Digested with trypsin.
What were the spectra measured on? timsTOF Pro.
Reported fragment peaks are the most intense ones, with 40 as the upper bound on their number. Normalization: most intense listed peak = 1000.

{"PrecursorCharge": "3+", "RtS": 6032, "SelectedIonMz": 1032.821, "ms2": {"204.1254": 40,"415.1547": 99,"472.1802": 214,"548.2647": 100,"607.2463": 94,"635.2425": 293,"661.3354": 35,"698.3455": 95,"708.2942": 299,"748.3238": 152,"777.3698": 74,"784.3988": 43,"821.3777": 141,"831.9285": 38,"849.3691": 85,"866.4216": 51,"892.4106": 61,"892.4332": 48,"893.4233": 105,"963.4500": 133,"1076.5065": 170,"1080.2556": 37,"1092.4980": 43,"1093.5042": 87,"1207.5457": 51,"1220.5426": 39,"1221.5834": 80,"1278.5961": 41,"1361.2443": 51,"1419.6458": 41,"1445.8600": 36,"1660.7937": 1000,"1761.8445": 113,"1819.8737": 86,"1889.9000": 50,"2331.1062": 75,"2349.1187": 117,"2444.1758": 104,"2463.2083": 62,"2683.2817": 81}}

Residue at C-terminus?
K = lysine.

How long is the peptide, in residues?
29 residues in total.

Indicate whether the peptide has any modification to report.
Yes, list acetylation on the N-terminus and carbamidomethylation on C23.

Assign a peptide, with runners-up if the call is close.
[Acetyl]-AWDGYITNLMAGTPPFVQEAAIC[Carbamidomethyl]GSEAGK
Match confidence: 99%

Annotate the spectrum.
1660.7937 = y16 | 708.2942 = y7 | 635.2425 = b5 | 472.1802 = b4 | 1076.5065 = b9 | 748.3238 = b6 | 821.3777 = y8 | 963.4500 = y10 | 2349.1187 = y23 | 1761.8445 = y17 | 2444.1758 = y24-H2O | 548.2647 = y6 | 415.1547 = b3 | 698.3455 = int. PPFVQE | 607.2463 = a5 | 849.3691 = b7 | 2331.1062 = y23-H2O | 892.4106 = y9 | 1207.5457 = b10 | 1889.9000 = y19 | 1092.4980 = y11 | 1278.5961 = b11 | 1419.6458 = b13-NH3 | 1220.5426 = y12

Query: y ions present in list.
y6, y7, y8, y9, y10, y11, y12, y16, y17, y19 and y23.

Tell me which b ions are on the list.
b3, b4, b5, b6, b7, b9, b10 and b11.